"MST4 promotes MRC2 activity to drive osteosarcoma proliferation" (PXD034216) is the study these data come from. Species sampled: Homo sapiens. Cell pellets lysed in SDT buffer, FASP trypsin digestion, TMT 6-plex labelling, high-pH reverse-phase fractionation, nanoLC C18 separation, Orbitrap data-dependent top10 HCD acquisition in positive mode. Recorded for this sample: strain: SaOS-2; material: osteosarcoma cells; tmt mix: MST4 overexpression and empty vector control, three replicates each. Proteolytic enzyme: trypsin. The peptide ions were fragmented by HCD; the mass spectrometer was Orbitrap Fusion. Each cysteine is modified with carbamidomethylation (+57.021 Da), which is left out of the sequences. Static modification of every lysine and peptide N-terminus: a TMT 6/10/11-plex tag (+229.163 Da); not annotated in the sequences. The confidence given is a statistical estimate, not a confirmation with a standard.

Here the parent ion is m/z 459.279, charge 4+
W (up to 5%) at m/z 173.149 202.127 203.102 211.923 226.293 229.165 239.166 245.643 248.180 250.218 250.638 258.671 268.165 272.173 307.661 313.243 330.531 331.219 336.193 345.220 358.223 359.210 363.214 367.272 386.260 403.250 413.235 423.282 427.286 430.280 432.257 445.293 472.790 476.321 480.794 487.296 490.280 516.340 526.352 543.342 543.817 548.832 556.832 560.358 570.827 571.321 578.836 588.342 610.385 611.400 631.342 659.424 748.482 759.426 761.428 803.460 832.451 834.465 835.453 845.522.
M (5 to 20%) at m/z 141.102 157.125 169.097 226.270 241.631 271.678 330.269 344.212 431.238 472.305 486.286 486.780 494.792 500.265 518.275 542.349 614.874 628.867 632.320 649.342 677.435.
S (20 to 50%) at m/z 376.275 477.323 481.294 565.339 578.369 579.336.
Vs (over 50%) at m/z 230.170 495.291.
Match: NSSNKPAVTTK
Confidence: near certain, 99%
Mods: only the fixed ones
Formula: C71[13C]12H143N18[15N]3O24
Monoisotopic mass: 1833.0928 Da
Intensity explained: 63%
Backbone bonds with an ion: 10 of 10
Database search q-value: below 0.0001
Taxon: Homo sapiens
Precursor neutral mass: 1833.087 Da
Fragment ions:
141.102 int. PA-CO
169.097 int. PA
203.102 int. TT
230.170 intact tag
239.166 y2^2
268.165 int. PAV
344.212 b1
376.275 y1
403.250 a2
413.235 b2-H2O
431.238 b2
472.305 int. NK
477.323 y2
486.286 b5-H2O^2
486.780 b5-NH3^2
490.280 a3
495.291 b5^2
500.265 b3-H2O
518.275 b3
526.352 int. KPA
543.817 b6^2
560.358 y3-H2O
570.827 b7-NH3^2
578.369 y3
579.336 b7^2
628.867 b8^2
632.320 b4
659.424 y4-H2O
677.435 y4
748.482 y5
845.522 y6